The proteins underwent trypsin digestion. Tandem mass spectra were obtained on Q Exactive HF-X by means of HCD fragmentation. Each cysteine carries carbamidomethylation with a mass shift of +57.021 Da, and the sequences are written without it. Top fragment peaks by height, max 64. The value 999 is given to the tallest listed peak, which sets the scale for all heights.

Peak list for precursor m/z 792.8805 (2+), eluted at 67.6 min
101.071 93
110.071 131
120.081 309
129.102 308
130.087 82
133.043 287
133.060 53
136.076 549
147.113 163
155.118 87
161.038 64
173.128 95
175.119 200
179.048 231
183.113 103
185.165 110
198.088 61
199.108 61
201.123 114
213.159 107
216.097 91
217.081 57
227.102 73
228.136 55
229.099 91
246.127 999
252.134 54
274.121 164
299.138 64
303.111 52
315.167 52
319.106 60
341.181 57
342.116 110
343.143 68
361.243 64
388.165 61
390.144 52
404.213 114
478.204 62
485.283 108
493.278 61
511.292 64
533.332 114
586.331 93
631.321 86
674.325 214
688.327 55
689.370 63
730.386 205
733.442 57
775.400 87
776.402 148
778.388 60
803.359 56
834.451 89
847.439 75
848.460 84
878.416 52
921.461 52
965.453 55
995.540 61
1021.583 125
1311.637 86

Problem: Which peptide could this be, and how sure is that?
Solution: CINSDFDTVTATLK
Assignment confidence: 99%

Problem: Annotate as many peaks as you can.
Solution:
| m/z | ion |
|---|---|
| 147.113 | y1+ |
| 361.243 | y3+ |
| 533.332 | y5+ |
| 733.442 | y7+ |
| 848.460 | y8+ |
| 995.540 | y9+ |
| 1311.637 | y12+ |
| 274.121 | b2+ |
| 388.165 | b3+ |
| 129.102 | y1-H2O+ |
| 130.087 | y1-NH3+ |
| 133.043 | a1+ |
| 246.127 | a2+ |
| 315.167 | INS internal |
| 120.081 | F immonium |

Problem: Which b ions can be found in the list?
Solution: b2 and b3.

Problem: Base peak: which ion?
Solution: At m/z 246.127 the ion is a2+, which denotes the first 2 residues (CI), charge 1+, minus CO.

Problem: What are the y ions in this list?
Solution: y1, y3, y5, y7, y8, y9 and y12.